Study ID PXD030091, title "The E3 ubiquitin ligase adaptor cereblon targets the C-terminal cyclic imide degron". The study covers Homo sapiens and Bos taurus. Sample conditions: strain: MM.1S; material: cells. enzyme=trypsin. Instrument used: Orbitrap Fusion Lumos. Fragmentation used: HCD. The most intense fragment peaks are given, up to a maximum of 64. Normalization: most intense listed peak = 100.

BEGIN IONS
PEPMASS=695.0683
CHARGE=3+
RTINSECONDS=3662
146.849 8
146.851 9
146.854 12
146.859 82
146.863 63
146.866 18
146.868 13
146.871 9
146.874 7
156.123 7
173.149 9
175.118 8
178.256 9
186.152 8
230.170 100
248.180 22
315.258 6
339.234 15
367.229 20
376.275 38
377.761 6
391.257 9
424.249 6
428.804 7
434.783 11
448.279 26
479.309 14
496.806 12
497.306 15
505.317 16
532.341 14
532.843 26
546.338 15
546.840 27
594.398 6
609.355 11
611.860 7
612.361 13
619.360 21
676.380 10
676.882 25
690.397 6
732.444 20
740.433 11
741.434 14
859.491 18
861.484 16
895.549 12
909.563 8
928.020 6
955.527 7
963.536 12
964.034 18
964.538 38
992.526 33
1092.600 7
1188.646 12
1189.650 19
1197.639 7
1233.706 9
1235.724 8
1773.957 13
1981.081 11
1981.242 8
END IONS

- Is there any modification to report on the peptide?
  Yes, specifically a TMT 6/10/11-plex tag on the N-terminus, a TMT 6/10/11-plex tag on K3 and a TMT 6/10/11-plex tag on K12.

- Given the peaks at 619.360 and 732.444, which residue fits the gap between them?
  The observed gap, 113.084, agrees with the residue mass of leucine or isoleucine (L/I), 113.084.

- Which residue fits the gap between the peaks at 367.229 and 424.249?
  The residue mass of glycine (G) is 57.021, which matches the gap of 57.020.

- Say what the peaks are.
  230.170	intact tag
339.234	a1
367.229	b1
376.275	y1
391.257	b3^2
424.249	b2
448.279	b4^2
496.806	b5^2
505.317	y2
546.338	b6^2
611.860	b7^2
619.360	y3
676.380	b8^2
732.444	y4
861.484	y5
895.549	b4
992.526	y6
1188.646	y8

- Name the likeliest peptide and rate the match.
  [TMT6plex]-HGK[TMT6plex]NPVMELNEK[TMT6plex] (prob. 99%)

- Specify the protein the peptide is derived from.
  Interleukin enhancer-binding factor 3 (ILF3, Q12906, Homo sapiens), residues 524 to 535; it is shared, with other genes numbering 1.

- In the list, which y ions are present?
  y1, y2, y3, y4, y5, y6 and y8.

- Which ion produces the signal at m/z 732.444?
  m/z 732.444 is due to y4, that is, the last 4 residues (LNEK), charge 1+.